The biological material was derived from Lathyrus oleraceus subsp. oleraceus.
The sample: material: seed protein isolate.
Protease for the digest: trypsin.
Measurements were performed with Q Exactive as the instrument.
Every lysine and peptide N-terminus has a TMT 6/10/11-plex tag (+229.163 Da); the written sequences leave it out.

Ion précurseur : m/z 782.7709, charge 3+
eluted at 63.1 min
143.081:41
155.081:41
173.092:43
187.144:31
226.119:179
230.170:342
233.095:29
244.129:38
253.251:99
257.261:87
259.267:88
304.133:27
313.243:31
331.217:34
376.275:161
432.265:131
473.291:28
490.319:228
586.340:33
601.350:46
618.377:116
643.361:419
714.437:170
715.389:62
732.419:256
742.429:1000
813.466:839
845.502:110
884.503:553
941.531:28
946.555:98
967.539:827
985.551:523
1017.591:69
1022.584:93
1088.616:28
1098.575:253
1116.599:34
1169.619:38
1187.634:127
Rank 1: TTPGGVAATMAAAATLNQNK
Match confidence: 0.99
Mods: only the fixed ones | Formula: C94[13C]8H174N26[15N]2O32S | Monoisotopic mass: 2345.2779 Da | Cleavages seen: 18 of 19 | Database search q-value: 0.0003 | Source protein: SMP domain-containing protein (KIW84_061670, A0A9D4W6B4) | Order not fixed by the main ion series: P3-G4
Fragment annotation:
143.081:41 (internal AA)
155.081:41 (internal PG)
173.092:43 (internal AT)
187.144:31 (none)
226.119:179 (internal AAT-H2O)
230.170:342 (tag ion)
233.095:29 (internal TM)
244.129:38 (internal AAT)
253.251:99 (none)
257.261:87 (none)
259.267:88 (none)
304.133:27 (internal ATM)
313.243:31 (none)
331.217:34 (b(1))
376.275:161 (y(1))
432.265:131 (b(2))
473.291:28 (y(2)-NH3)
490.319:228 (y(2))
586.340:33 (b(4))
601.350:46 (y(3)-NH3)
618.377:116 (y(3))
643.361:419 (b(5))
714.437:170 (a(6))
715.389:62 (y(4)-NH3)
732.419:256 (y(4))
742.429:1000 (b(6))
813.466:839 (b(7))
845.502:110 (y(5))
884.503:553 (b(8))
941.531:28 (none)
946.555:98 (y(6))
967.539:827 (b(9)-H2O)
985.551:523 (b(9))
1017.591:69 (y(7))
1022.584:93 (none)
1088.616:28 (y(8))
1098.575:253 (b(10)-H2O)
1116.599:34 (b(10))
1169.619:38 (b(11)-H2O)
1187.634:127 (b(11))